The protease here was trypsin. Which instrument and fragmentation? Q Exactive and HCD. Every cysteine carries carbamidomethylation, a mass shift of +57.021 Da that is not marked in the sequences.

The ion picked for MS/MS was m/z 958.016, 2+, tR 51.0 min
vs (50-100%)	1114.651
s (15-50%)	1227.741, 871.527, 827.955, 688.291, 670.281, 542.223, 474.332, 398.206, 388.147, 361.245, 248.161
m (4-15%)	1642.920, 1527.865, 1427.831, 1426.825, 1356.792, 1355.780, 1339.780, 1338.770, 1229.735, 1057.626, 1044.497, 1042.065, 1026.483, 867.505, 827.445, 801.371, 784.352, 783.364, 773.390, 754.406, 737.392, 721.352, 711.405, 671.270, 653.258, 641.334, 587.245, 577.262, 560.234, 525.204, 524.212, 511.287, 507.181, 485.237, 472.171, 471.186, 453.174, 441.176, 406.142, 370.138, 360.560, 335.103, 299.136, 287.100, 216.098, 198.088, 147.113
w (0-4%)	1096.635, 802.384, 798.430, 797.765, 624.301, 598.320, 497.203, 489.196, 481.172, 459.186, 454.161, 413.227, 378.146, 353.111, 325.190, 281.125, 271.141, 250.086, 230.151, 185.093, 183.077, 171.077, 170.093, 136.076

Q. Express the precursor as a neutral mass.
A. 1914.017 Da, i.e. (m/z − 1.00728) × 2.

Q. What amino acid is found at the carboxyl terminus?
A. Lysine (K)

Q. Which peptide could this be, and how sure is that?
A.
#1 TNGN(deam)TAQIGVSPSNVILTK (90%)
#2 TN(deam)GNTAQIGVSPSNVILTK (10%)
Too few site-determining ions to place the modification firmly.

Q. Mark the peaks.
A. 1114.651 = y11 | 871.527 = y8 | 1227.741 = y12 | 670.281 = b7-H2O | 542.223 = b6-H2O | 248.161 = y2 | 474.332 = y4 | 398.206 = internal PSNV | 361.245 = y3 | 688.291 = b7 | 388.147 = b4 | 671.270 = b7-NH3 | 370.138 = b4-H2O | 801.371 = b8 | 471.186 = b5-H2O | 560.234 = b6 | 1356.792 = y13 13C | 1339.780 = y13-NH3 13C | 1044.497 = b11 | 198.088 = b2-H2O | 1057.626 = y10 | 299.136 = internal PSN | 1355.780 = y13 | 511.287 = internal PSNVI | 1338.770 = y13-NH3 | 287.100 = internal NGN(deam) | 1427.831 = y14 13C | 216.098 = b2 | 147.113 = y1 | 1426.825 = y14 | 784.352 = b8-NH3 | 472.171 = b5-NH3 | 1026.483 = b11-H2O | 783.364 = b8-H2O | 1527.865 = y15 | 1642.920 = y16 | 1096.635 = y11-H2O | 489.196 = b5 | 281.125 = internal PSN-H2O | 230.151 = y2-H2O | 185.093 = internal SP

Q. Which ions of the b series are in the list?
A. b2, b4, b5, b6, b7, b8 and b11.